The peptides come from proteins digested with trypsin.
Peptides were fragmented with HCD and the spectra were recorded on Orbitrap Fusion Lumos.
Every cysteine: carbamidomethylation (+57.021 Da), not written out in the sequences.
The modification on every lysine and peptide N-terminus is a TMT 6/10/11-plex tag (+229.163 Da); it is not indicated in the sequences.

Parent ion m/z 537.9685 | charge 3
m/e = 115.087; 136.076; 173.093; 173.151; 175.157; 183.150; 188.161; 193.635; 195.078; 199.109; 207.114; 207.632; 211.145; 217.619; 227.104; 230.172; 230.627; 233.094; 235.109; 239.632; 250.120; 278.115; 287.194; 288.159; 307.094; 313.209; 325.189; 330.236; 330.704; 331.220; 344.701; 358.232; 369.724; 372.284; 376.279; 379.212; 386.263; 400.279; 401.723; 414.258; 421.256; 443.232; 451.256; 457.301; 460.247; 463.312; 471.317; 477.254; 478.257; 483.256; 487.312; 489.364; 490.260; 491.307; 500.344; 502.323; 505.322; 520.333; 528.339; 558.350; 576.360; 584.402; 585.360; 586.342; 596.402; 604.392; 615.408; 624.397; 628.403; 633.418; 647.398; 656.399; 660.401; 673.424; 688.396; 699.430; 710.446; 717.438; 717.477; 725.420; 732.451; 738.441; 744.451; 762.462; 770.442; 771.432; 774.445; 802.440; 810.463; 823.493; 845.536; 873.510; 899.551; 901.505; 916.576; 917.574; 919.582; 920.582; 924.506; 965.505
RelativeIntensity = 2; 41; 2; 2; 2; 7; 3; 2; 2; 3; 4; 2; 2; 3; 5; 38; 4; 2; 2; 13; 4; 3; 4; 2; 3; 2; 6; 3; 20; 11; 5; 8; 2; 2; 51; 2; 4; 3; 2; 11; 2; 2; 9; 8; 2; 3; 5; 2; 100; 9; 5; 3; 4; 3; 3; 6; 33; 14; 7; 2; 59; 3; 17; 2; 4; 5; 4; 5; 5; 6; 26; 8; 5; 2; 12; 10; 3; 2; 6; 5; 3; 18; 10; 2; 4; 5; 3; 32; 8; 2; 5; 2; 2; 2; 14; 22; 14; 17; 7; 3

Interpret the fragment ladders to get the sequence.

Precursor record: m/z 537.9685 | charge 3+ | neutral mass 1610.884 Da.

y-ion ladder, read starting at the C-terminus, from H2O plus a proton (19.018):
y1 376.279: +357.261 = K(+229.16)
y2 505.322: +129.043 = E
y3 576.360: +71.038 = A
y4 647.398: +71.038 = A
y5 810.463: +163.065 = Y
y6 924.506: +114.043 = N
Going from the last y ion to the whole peptide (MH+): 687.38 = an open gap

With a proton (1.007) as the starting point, the b ladder from the N-terminus reads:
b1 331.220: +330.213 = T with the terminal +229.16
b2 478.257: +147.037 = M(+15.99)
b4 688.396: +210.139 = a gap that could be L/I + P
b5 802.440: +114.044 = N
b6 965.505: +163.065 = Y

These steps get as far as TM[+15.9949][gap 210.139]NYAAEK, leaving the gaps open.

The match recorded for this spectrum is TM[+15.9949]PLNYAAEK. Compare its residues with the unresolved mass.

Gap 210.139 -> PL (210.137)
Its calculated mass is 1610.874 Da, and the precursor gives 1610.884.

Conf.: near certain, 99%
Identified fragments: 376.28 = y1, 505.32 = y2, 576.36 = y3, 647.40 = y4, 810.46 = y5, 924.51 = y6, 331.22 = b1, 478.26 = b2, 688.40 = b4, 802.44 = b5, 965.51 = b6, 487.31 = y2-H2O, 558.35 = y3-H2O, 414.26 = b2-CH4SO, 460.25 = b2-H2O, 624.40 = b4-CH4SO, 738.44 = b5-CH4SO, 901.51 = b6-CH4SO, 660.40 = a4, 774.45 = a5, 183.15 = internal-PL-CO, 207.11 = internal-YA-CO, 211.15 = internal-PL, 235.11 = internal-YA, 250.12 = internal-NY-CO, 278.12 = internal-NY, 325.19 = internal-PLN, 136.08 = imm Y, 230.17 = tag ion